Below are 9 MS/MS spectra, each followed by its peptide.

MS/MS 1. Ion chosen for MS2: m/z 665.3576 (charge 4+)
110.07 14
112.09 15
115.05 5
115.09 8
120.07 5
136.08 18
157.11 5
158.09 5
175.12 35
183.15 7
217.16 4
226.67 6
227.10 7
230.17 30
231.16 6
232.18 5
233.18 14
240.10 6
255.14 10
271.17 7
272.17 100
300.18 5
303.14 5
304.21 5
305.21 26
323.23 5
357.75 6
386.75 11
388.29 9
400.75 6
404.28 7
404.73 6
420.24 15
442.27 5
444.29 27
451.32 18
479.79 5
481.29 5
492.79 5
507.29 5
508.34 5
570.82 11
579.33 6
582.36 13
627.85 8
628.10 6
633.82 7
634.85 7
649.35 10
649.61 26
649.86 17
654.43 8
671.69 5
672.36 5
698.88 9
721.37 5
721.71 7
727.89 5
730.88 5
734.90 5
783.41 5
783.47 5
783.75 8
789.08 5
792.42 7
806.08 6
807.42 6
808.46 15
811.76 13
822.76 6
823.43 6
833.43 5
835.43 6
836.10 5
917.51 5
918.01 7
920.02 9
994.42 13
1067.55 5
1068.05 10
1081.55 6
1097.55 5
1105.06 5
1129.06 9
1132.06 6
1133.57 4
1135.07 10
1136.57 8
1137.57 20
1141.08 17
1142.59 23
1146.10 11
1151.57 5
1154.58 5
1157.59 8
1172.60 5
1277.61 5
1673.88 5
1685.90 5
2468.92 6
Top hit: (+304.21)-RPLEM(+15.99)EQQQAYRPEMK(+304.21) (confidence 90%)
Modified residues: a TMTpro tag on the N-terminus, oxidation on M5 and a TMTpro tag on K16
Elemental formula: C102[13C]14H190N28[15N]4O34S2
Source protein: Heterogeneous nuclear ribonucleoprotein U-like protein 1 (HNRNPUL1, Q9BUJ2)
Taxon: Homo sapiens
Explained peaks: 451.32: y_1, 582.36: y_2, 808.46: y_4, 404.73: y_4^2, 727.89: y_9^2, 231.16: b_1^2, 400.75: b_4^2, 730.88: b_9^2, 783.41: y_10-NH3^2, 271.17: b_2-NH3^2, 654.43: b_3-NH3, 783.47: b_4-NH3, 649.35: precursor-CH4SO^4, 112.09: imm(R-NH3), 136.08: imm(Y), 305.21: whole tag, 649.61: precursor-CH4SO^4 isotope, 649.86: precursor-CH4SO^4 2nd isotope

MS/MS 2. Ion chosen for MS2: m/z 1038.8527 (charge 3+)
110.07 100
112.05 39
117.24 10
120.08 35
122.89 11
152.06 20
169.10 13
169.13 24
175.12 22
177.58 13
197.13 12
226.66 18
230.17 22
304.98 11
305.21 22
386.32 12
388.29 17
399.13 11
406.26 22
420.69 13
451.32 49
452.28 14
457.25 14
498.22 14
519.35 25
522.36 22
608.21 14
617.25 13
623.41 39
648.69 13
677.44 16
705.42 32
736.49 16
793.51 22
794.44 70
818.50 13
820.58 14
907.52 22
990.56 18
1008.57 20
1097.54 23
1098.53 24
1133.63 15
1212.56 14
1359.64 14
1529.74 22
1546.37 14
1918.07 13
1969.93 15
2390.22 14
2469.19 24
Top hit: (+304.21)-FNLDLTHPVEDGIFDSGNFEQFLR (confidence 90%)
Modified residues: a TMTpro tag on the N-terminus
Elemental formula: C136[13C]7H209N33[15N]2O43
Source protein: Ribosomal protein eL22-like (RPL22L1, Q6P5R6)
Taxon: Homo sapiens
Explained peaks: 175.12: y_1, 1097.54: y_9, 1212.56: y_10, 1359.64: y_11, 1529.74: y_13, 1969.93: y_17, 452.28: b_1, 794.44: b_4, 907.52: b_5, 1008.57: b_6, 990.56: b_6-H2O, 498.22: int(PVEDG), 110.07: imm(H), 120.08: imm(F), 305.21: whole tag

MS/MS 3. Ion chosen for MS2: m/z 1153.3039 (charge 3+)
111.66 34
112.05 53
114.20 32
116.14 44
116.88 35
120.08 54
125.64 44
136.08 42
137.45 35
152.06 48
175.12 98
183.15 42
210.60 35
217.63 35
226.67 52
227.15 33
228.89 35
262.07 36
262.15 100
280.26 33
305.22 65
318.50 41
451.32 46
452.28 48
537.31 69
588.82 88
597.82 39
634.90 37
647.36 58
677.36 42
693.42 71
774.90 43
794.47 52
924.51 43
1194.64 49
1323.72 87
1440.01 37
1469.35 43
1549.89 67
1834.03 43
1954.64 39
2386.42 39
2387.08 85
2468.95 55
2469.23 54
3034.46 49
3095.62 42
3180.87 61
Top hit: (+304.21)-FLGATTDTTVLEANAVLLGIQESK(+304.21)DSR (confidence 90%)
Modified residues: a TMTpro tag on the N-terminus and a TMTpro tag on K24
Elemental formula: C139[13C]14H255N35[15N]4O50
Source protein: Small ribosomal subunit protein bS1m (MRPS28, Q9Y2Q9)
Taxon: Homo sapiens
Explained peaks: 175.12: y_1, 262.15: y_2, 1323.72: y_9, 1549.89: y_11, 1834.03: y_14, 452.28: b_1, 693.42: b_4, 794.47: b_5, 1194.64: b_9-H2O, 120.08: imm(F), 305.22: whole tag

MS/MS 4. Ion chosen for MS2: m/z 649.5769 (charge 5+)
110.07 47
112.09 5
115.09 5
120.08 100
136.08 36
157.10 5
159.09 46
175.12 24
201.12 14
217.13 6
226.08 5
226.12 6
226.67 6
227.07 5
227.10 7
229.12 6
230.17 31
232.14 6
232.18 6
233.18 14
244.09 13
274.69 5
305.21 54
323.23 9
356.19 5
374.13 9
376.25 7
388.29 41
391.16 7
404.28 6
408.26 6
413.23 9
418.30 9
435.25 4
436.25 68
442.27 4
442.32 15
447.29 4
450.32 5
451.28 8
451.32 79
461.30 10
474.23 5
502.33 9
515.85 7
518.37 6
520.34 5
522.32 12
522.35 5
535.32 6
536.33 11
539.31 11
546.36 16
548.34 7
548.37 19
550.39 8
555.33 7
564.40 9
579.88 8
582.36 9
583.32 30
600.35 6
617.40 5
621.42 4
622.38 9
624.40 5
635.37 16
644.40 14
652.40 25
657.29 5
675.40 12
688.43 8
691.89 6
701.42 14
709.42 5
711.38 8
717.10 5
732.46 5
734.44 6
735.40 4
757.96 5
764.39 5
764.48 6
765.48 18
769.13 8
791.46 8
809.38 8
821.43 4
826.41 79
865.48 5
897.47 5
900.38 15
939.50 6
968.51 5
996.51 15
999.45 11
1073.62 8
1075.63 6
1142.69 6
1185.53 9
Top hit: (+304.21)-MFQDIGVSK(+304.21)DLNEQFK(+304.21)K(+304.21) (confidence 99%)
Modified residues: a TMTpro tag on the N-terminus, a TMTpro tag on K9, a TMTpro tag on K16 and a TMTpro tag on K17
Elemental formula: C122[13C]28H243N27[15N]8O40S
Source protein: Cullin-1 (CUL1, Q13616)
Taxon: Homo sapiens
Explained peaks: 451.32: y_1, 442.32: y_2^2, 515.85: y_3^2, 579.88: y_4^2, 644.40: y_5^2, 701.42: y_6^2, 757.96: y_7^2, 717.10: y_10^3, 769.13: y_12^3, 436.25: b_1, 583.32: b_2, 711.38: b_3, 826.41: b_4, 939.50: b_5, 996.51: b_6, 865.48: b_10^2, 809.38: b_4-NH3, 408.26: a_1, 555.33: a_2, 391.16: int(FQD), 635.37: int(SK(+304.21)D), 734.44: int(VSK(+304.21)D), 120.08: imm(F), 305.21: whole tag

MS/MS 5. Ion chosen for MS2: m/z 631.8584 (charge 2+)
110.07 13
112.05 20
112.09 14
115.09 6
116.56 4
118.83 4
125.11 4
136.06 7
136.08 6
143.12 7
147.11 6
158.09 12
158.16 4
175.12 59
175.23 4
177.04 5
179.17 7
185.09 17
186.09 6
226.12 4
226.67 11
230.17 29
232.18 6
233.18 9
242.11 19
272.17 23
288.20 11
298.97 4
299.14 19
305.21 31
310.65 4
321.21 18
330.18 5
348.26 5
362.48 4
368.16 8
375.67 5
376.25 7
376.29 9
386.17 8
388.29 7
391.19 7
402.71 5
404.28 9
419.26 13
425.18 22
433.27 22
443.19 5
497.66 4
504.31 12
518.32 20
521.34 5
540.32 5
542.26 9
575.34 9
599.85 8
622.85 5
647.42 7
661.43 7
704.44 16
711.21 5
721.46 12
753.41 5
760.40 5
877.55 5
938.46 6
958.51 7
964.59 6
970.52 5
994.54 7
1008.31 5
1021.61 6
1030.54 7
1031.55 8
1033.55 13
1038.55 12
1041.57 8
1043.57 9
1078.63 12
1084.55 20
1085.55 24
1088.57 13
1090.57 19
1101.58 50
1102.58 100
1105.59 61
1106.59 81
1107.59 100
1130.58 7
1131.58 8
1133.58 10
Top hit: (+42.01)-AAGGSGVGGK(+304.21)R (confidence 99%)
Modified residues: acetylation on the N-terminus and a TMTpro tag on K10
Elemental formula: C46[13C]7H92N16[15N]2O17
Source protein: Ribosome biogenesis protein NOP53 (NOP53, Q9NZM5)
Taxon: Homo sapiens
Explained peaks: 175.12: y_1, 721.46: y_4, 877.55: y_6, 964.59: y_7, 1021.61: y_8, 1078.63: y_9, 575.34: y_10^2, 185.09: b_2, 242.11: b_3, 299.14: b_4, 386.17: b_5, 443.19: b_6, 542.26: b_7, 158.09: y_1-NH3, 647.42: y_3-NH3, 704.44: y_4-NH3, 368.16: b_5-H2O, 425.18: b_6-H2O, 622.85: precursor-H2O^2, 186.09: int(AGG), 112.09: imm(R-NH3), 305.21: whole tag

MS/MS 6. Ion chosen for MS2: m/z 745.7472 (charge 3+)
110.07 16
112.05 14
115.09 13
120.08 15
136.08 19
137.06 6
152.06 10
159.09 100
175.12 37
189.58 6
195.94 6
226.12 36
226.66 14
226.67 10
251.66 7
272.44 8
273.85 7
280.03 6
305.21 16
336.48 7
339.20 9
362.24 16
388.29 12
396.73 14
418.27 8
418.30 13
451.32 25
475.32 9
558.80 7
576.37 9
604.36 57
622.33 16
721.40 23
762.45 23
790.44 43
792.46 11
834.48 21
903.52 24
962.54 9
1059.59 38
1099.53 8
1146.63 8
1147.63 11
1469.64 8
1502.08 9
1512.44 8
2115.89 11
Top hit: (+304.21)-GLEWLWSPQIVGLYNR (confidence 99%)
Modified residues: a TMTpro tag on the N-terminus
Elemental formula: C100[13C]7H160N24[15N]2O26
Source protein: Plakophilin-3 (PKP3, Q9Y446)
Taxon: Homo sapiens
Explained peaks: 175.12: y_1, 622.33: y_5, 721.40: y_6, 834.48: y_7, 962.54: y_8, 1059.59: y_9, 1146.63: y_10, 362.24: b_1, 475.32: b_2, 604.36: b_3, 790.44: b_4, 903.52: b_5, 576.37: a_3, 762.45: a_4, 226.12: int(PQ), 339.20: int(PQI), 136.08: imm(Y), 159.09: imm(W), 305.21: whole tag

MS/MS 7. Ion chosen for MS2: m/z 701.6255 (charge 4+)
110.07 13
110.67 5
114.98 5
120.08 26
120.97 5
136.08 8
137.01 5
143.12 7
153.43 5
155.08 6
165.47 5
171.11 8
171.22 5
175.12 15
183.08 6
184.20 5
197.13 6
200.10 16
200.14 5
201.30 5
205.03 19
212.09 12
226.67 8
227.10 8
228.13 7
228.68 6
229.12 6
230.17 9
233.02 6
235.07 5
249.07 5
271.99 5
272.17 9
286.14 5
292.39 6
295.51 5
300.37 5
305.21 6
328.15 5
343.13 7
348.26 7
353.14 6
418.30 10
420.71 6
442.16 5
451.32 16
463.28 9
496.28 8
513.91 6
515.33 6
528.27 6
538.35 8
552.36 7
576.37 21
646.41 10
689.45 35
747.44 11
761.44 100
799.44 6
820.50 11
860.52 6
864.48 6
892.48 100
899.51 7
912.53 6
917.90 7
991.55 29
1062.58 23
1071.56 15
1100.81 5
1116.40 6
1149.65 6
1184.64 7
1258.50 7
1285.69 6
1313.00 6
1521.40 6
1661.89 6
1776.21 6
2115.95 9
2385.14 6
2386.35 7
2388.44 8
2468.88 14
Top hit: (+304.21)-TGILMLNMGGPETLGDVHDFLLR (confidence 90%)
Modified residues: a TMTpro tag on the N-terminus
Elemental formula: C118[13C]7H204N30[15N]2O36S2
Source protein: Ferrochelatase, mitochondrial (FECH, P22830)
Taxon: Homo sapiens
Explained peaks: 175.12: y_1, 899.51: y_7, 1071.56: y_9, 1184.64: y_10, 1285.69: y_11, 463.28: b_2, 576.37: b_3, 689.45: b_4, 820.50: b_5, 110.07: imm(H), 120.08: imm(F), 305.21: whole tag

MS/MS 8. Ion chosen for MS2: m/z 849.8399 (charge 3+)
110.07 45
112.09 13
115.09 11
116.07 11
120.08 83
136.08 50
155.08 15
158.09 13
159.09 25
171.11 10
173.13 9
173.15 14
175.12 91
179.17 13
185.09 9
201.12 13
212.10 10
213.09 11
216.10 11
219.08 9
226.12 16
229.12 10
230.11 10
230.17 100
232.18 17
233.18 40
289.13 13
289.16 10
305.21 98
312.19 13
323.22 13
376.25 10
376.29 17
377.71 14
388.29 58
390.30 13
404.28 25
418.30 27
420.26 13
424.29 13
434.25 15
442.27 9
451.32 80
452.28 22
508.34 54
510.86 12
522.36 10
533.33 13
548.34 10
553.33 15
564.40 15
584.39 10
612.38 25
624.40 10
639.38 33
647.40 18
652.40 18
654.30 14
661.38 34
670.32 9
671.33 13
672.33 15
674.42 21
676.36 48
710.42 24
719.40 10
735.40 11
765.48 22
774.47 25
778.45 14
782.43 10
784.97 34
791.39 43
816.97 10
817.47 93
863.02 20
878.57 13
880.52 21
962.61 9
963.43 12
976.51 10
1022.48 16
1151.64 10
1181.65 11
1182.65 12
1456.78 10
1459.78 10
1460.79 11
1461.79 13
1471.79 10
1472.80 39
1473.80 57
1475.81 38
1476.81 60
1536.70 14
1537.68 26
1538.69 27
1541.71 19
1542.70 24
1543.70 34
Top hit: (+304.21)-IK(+304.21)LGFTQGDVGLAMGK(+304.21) (confidence 99%)
Modified residues: a TMTpro tag on the N-terminus, a TMTpro tag on K2 and a TMTpro tag on K16
Elemental formula: C97[13C]21H198N22[15N]6O30S
Explained peaks: 451.32: y_1, 508.34: y_2, 639.38: y_3, 710.42: y_4, 880.52: y_6, 1151.64: y_9, 418.30: b_1, 510.86: b_4^2, 584.39: b_5^2, 784.97: b_9^2, 863.02: b_11^2, 390.30: a_1, 120.08: imm(F), 305.21: whole tag

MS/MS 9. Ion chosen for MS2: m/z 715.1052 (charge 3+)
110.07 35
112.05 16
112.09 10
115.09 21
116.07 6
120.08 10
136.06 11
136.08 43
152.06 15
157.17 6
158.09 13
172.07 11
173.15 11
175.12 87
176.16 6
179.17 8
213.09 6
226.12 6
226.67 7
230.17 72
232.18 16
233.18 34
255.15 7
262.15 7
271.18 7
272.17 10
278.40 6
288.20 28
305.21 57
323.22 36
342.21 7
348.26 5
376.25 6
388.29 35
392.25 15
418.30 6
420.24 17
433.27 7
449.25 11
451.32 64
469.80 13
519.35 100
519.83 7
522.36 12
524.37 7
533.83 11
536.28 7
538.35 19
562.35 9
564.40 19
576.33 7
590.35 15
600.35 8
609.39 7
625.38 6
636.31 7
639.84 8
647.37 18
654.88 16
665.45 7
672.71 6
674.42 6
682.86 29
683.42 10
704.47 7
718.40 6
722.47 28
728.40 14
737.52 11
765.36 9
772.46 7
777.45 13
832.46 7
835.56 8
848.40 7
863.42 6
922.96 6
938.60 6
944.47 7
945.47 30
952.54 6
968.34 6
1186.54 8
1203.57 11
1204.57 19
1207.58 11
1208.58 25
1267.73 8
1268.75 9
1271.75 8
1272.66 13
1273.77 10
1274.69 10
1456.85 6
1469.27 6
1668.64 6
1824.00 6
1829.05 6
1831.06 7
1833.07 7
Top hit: (+304.21)-K(+304.21)SNQQNLGTIK(+304.21) (confidence 90%)
Modified residues: a TMTpro tag on the N-terminus, a TMTpro tag on K1 and a TMTpro tag on K11
Elemental formula: C75[13C]21H166N20[15N]6O27
Source protein: Ribonucleoside-diphosphate reductase large subunit (RRM1, P23921)
Taxon: Homo sapiens
Explained peaks: 451.32: y_1, 564.40: y_2, 665.45: y_3, 722.47: y_4, 835.56: y_5, 737.52: b_1, 938.60: b_3, 469.80: b_3^2, 533.83: b_4^2, 654.88: b_6^2, 704.47: y_4-H2O, 305.21: whole tag

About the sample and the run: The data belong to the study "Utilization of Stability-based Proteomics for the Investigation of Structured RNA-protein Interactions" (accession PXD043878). Taxon: Homo sapiens. Sample details: strain: LNCaP; material: nuclear lysate. Peptides were produced with trypsin as the protease. Spectra from Orbitrap Exploris 480, fragmentation method HCD.